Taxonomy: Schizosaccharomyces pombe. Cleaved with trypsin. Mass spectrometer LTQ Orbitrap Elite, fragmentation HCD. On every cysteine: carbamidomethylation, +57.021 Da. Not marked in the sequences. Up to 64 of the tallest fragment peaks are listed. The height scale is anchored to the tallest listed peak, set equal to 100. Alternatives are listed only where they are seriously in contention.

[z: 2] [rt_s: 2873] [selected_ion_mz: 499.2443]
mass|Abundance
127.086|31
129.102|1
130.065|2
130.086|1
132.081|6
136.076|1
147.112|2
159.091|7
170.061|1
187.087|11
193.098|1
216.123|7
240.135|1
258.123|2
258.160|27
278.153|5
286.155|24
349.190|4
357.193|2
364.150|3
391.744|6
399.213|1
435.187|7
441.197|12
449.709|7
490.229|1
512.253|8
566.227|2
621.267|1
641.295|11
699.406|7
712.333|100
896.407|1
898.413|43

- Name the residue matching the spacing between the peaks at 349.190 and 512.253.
  With a residue mass of 163.063, tyrosine (Y) matches the gap of 163.063.

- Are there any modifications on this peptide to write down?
  No reportable modification.

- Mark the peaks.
  - y1, 147.11
- y2, 278.15
- y3, 349.19
- y4, 512.25
- y5, 641.30
- y6, 712.33
- y7, 898.41
- y7^2, 449.71
- b2, 286.16
- b3, 357.19
- y1-H2O, 129.10
- y1-NH3, 130.09
- y7-NH3^2, 441.20
- a2, 258.16
- int. WA, 258.12
- int. AEY, 364.15
- int. AEYA, 435.19
- imm. Y, 136.08
- imm. W, 159.09

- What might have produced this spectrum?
  1. VWAEYAMK, confident, 99%

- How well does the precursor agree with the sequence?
  The theoretical m/z is 499.2442, which gives an error of +0.2 ppm.

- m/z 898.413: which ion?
  For m/z 898.413, the assignment is y7: the last 7 residues (WAEYAMK), charge 1+.